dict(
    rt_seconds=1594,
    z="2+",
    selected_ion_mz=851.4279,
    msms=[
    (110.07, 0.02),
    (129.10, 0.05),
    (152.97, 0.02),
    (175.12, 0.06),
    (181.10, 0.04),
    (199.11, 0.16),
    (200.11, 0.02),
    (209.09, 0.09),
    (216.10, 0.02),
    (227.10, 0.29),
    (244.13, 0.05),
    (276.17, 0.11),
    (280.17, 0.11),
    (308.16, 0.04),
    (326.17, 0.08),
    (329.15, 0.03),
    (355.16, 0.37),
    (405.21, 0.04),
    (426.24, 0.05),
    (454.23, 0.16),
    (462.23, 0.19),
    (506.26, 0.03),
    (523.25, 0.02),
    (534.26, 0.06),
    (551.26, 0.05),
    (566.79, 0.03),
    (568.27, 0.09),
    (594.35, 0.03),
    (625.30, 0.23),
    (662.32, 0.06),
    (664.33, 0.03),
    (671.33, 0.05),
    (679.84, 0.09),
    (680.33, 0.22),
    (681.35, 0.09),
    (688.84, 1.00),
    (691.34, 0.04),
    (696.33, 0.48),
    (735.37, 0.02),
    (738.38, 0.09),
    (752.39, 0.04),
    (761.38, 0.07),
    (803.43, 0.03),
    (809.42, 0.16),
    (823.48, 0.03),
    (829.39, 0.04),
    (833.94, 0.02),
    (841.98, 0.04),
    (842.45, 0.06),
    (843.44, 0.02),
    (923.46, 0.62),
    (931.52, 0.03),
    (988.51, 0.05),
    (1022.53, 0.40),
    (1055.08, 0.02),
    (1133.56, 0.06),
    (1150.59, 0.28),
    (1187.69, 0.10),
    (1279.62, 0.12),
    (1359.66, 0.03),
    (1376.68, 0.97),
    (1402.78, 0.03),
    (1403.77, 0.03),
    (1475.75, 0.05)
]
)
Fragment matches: {"175.12": "y1", "199.11": "a2", "209.09": "b2-H2O", "227.10": "b2", "276.17": "y2", "308.16": "b3-H2O", "326.17": "b3", "355.16": "int(PEQ)", "405.21": "y3", "454.23": "int(VPEQ)", "462.23": "y4", "534.26": "b5-H2O", "566.79": "y10-H2O^2", "568.27": "int(PEQVN)", "625.30": "y5", "662.32": "b6-H2O", "679.84": "y12-H2O^2", "680.33": "b6", "681.35": "int(PEQVNI)", "688.84": "y12^2", "696.33": "y6", "738.38": "y13^2", "761.38": "b7-H2O", "809.42": "y7", "923.46": "y8", "988.51": "b9-H2O", "1022.53": "y9", "1133.56": "y10-NH3", "1150.59": "y10", "1279.62": "y11", "1359.66": "y12-NH3", "1376.68": "y12", "1475.75": "y13"}
Likeliest peptide: EPVPEQVNIAYGETR
Probability correct: 0.99
Alternative assignments: none
Modified residues: none | Chemical formula: C74H116N20O26 | Calculated monoisotopic mass: 1700.8370 Da | Error: +2.5 ppm | Intensity explained: 85% | Bond coverage: 13 of 14

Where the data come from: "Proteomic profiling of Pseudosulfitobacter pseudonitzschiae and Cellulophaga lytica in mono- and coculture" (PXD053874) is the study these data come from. Species listed for the study: Cellulophaga lytica and Pseudosulfitobacter pseudonitzschiae. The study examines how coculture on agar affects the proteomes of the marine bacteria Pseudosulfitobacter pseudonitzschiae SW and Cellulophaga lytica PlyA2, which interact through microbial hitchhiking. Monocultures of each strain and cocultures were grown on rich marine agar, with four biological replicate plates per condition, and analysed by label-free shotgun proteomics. Peptides were generated by digestion with trypsin. The mass spectrometer used was Orbitrap Exploris 480, with HCD as the fragmentation method.